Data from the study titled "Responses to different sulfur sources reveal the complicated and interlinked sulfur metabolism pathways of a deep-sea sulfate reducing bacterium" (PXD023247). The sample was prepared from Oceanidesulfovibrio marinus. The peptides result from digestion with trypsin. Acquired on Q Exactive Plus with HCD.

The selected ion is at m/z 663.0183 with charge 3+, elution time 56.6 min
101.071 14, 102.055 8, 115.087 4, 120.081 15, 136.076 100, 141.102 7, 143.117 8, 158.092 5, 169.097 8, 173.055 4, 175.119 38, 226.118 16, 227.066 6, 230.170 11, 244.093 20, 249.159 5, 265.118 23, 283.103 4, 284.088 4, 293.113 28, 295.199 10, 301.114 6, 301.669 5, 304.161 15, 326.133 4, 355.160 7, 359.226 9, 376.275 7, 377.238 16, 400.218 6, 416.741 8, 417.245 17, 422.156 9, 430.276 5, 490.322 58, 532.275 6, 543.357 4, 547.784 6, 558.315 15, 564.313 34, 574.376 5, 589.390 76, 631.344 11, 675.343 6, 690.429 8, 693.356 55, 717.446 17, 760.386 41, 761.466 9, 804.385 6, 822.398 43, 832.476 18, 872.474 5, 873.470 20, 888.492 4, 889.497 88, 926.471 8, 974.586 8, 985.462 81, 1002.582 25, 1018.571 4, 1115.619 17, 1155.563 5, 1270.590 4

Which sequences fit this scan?
* (+229.16)-FLVQDGIYEEFLER [confident]

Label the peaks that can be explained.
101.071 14 imm. Q, 102.055 8 imm. E, 115.087 4 ?, 120.081 15 imm. F, 136.076 100 imm. Y, 141.102 7 ?, 143.117 8 ?, 158.092 5 y1-NH3, 169.097 8 ?, 173.055 4 internal DG, 175.119 38 y1, 226.118 16 ?, 227.066 6 ?, 230.170 11 cleaved tag, 244.093 20 internal QD, 249.159 5 ?, 265.118 23 internal YE-CO, 283.103 4 ?, 284.088 4 ?, 293.113 28 internal YE, 295.199 10 ?, 301.114 6 internal QDG, 301.669 5 ?, 304.161 15 y2, 326.133 4 ?, 355.160 7 ?, 359.226 9 ?, 376.275 7 ?, 377.238 16 b1, 400.218 6 y3-NH3, 416.741 8 ?, 417.245 17 y3, 422.156 9 internal YEE, 430.276 5 ?, 490.322 58 b2, 532.275 6 ?, 543.357 4 ?, 547.784 6 ?, 558.315 15 ?, 564.313 34 y4, 574.376 5 ?, 589.390 76 b3, 631.344 11 ?, 675.343 6 y5-H2O, 690.429 8 ?, 693.356 55 y5, 717.446 17 b4, 760.386 41 ?, 761.466 9 ?, 804.385 6 y6-H2O, 822.398 43 y6, 832.476 18 b5, 872.474 5 b6-NH3, 873.470 20 ?, 888.492 4 ?, 889.497 88 b6, 926.471 8 ?, 974.586 8 a7, 985.462 81 y7, 1002.582 25 b7, 1018.571 4 ?, 1115.619 17 ?, 1155.563 5 y9, 1270.590 4 y10

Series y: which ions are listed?
y1, y2, y3, y4, y5, y6, y7, y9 and y10.